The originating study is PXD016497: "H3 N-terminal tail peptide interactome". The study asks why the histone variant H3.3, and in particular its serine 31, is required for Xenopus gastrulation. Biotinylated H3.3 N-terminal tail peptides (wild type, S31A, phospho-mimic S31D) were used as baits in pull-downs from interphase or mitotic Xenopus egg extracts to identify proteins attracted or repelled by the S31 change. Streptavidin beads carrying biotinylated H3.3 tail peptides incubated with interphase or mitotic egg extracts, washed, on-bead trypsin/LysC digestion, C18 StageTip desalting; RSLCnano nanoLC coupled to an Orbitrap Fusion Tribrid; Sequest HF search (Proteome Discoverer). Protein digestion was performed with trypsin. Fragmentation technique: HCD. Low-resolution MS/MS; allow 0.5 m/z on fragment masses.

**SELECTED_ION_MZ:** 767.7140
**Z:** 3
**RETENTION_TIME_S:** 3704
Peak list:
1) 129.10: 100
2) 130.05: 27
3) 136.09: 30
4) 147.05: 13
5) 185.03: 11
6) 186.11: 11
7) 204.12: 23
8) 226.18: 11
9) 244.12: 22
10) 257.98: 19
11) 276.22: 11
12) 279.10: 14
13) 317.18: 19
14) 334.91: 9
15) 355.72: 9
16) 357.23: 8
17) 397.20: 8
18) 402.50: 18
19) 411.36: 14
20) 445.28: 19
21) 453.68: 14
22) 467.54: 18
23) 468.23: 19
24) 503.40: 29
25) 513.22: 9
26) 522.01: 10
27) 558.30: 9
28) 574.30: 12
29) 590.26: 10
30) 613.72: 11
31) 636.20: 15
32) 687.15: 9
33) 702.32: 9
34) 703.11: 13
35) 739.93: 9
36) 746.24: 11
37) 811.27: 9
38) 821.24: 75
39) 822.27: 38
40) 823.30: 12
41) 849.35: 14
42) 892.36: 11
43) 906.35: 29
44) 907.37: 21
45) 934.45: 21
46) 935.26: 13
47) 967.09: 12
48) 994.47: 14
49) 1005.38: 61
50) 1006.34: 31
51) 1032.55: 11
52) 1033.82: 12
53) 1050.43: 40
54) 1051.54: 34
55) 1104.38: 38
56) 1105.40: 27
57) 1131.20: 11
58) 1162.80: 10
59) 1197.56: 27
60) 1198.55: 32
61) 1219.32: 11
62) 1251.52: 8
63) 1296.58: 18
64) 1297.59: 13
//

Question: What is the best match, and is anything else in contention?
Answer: NSRYDGQIAVFGSGFQEQLGK
Confidence in the match: 0.99
Other candidates: n/a

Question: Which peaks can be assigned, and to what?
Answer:
y1-H2O	129.10
immonium Y	136.09
y1	147.05
b2-NH3	185.03
y2	204.12
y3	317.18
b7 2+	411.36
y4	445.28
y8 2+	453.68
b9 2+	503.40
y5	574.30
y11-H2O 2+	590.26
b5	636.20
y6	702.32
b7	821.24
b7 isotope	822.27
y7	849.35
y8	906.35
y8 isotope	907.37
b8	934.45
b8 isotope	935.26
b9	1005.38
b9 isotope	1006.34
y10 or y19 2+	1050.43
b10	1104.38
b10 isotope	1105.40
y11	1197.56
b11	1251.52
y12	1296.58
y12 isotope	1297.59